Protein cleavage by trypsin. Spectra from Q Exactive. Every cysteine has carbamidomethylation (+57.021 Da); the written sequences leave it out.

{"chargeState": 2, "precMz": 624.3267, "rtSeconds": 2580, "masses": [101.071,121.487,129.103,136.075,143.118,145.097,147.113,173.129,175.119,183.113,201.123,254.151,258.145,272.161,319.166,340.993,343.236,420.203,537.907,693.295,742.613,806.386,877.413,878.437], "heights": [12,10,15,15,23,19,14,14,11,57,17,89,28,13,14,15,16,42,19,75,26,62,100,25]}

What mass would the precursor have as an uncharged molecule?
Taking the proton mass 1.00728 off the m/z and then multiplying by 2 gives 1246.639 Da.

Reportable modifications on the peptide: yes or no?
No modifications to list.

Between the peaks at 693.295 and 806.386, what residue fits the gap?
gap=113.091; residue=leucine or isoleucine (L/I); residue mass=113.084

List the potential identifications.
* ISAVALGTDMNR | 0.99

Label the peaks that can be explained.
173.129 a_2
175.119 y_1
183.113 b_2-H2O
201.123 b_2
254.151 b_3-H2O
258.145 internal-SAV
272.161 b_3
420.203 y_3
693.295 y_6
806.386 y_7
877.413 y_8

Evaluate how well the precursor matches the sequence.
From the calculated m/z, 624.3243, an error of +3.9 ppm follows.

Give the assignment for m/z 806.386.
m/z 806.386 is assigned as y_7, that is, the last 7 residues (LGTDMNR), charge 1+.